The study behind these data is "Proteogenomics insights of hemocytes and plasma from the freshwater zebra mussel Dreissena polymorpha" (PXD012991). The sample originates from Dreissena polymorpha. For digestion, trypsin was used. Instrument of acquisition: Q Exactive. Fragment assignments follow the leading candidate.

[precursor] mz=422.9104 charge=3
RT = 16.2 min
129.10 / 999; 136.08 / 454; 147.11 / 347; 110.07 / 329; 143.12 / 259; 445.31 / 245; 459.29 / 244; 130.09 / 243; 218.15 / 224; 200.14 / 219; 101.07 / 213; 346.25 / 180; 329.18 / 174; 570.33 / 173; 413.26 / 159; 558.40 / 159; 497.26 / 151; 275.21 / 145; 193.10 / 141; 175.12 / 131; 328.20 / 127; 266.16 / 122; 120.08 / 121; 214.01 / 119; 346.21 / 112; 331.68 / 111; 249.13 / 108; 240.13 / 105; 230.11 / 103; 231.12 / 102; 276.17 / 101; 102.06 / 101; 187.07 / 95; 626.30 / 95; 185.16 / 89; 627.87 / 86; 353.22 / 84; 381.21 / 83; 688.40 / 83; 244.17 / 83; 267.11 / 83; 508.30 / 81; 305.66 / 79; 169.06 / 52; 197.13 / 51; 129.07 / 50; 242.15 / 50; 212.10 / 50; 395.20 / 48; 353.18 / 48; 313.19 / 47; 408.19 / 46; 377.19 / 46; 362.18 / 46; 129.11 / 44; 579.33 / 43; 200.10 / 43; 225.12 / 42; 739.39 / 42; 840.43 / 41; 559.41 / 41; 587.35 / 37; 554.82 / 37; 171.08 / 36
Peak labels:
m/z 129.10: y1-H2O
m/z 147.11: y1
m/z 110.07: imm. H
m/z 459.29: y4
m/z 130.09: y1-NH3
m/z 218.15: y2
m/z 200.14: y2-H2O
m/z 101.07: imm. Q
m/z 329.18: y3-NH3
m/z 570.33: y5-NH3
m/z 328.20: y3-H2O
m/z 266.16: b2
m/z 346.21: y3
m/z 331.68: b6-H2O++
m/z 249.13: b2-NH3
m/z 102.06: imm. E
m/z 688.40: y6
m/z 508.30: b4
m/z 395.20: b3
m/z 313.19: int. IQA
m/z 377.19: b3-H2O
m/z 579.33: b5
m/z 587.35: y5
Proposed peptide: KHELATQIQAK (0.99)
Chemical formula: C55H95N17O17
Theoretical neutral mass: 1265.7092 Da
Error: +0.1 ppm
Intensity explained: 50%
Protein: Uncharacterized protein (DPMN_013757, A0A9D4S3Y4)
Protein positions: 365-375
Species: Dreissena polymorpha
Further peaks fit a co-eluting peptide: VAQETLEGHQR, charge 3, m/z 423.22; its peaks: y1 175.12, y4 497.26, y5 626.30, y6 739.39, y7 840.43